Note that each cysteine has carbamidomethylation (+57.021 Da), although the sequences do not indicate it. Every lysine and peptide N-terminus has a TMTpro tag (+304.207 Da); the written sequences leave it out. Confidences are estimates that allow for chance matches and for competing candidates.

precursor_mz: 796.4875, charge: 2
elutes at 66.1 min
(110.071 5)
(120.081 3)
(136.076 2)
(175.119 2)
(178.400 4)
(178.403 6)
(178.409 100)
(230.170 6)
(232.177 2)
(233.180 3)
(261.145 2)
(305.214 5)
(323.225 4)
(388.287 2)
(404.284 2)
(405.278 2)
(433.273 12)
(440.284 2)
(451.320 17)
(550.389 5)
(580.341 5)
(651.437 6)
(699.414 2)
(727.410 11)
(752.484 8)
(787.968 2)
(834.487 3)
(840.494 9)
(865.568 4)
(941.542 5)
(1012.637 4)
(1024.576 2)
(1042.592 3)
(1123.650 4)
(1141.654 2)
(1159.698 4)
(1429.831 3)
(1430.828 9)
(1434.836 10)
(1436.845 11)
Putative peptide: QFFITTVK, probability 99%
Modified residues: only the fixed ones
Calculated mass: 1590.9631 Da
Error: -1.6 ppm
Explained intensity: 40%
Specificity: one end was not made by the enzyme
Ion assignments: 451.320 = y1 +K | 550.389 = y2 +V | 651.437 = y3 +T | 752.484 = y4 +T | 865.568 = y5 +I | 1012.637 = y6 +F | 1159.698 = y7 +F | 433.273 = b1 +Q | 580.341 = b2 +F | 727.410 = b3 +F | 840.494 = b4 +I | 941.542 = b5 +T | 1042.592 = b6 +T | 1141.654 = b7 +V | 1024.576 = b6-H2O | 1123.650 = b7-H2O | 405.278 = a1 | 699.414 = a3 | 787.968 = p-NH3²⁺ | 120.081 = imm. F | 305.214 = intact tag

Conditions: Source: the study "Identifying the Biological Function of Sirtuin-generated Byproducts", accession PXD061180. Species of origin: Homo sapiens. Experimental condition: strain: HCT116; material: cell lysate; extract: soluble fraction after 48-58 °C heat gradient; multiplexed treatments: water control, O-acetyl-ADP-ribose, ADP-ribose, nicotinamide, NAD, AMP (1 mM each). Enzymatic digestion was performed using trypsin. Fragmentation: HCD; instrument: Orbitrap Fusion Lumos.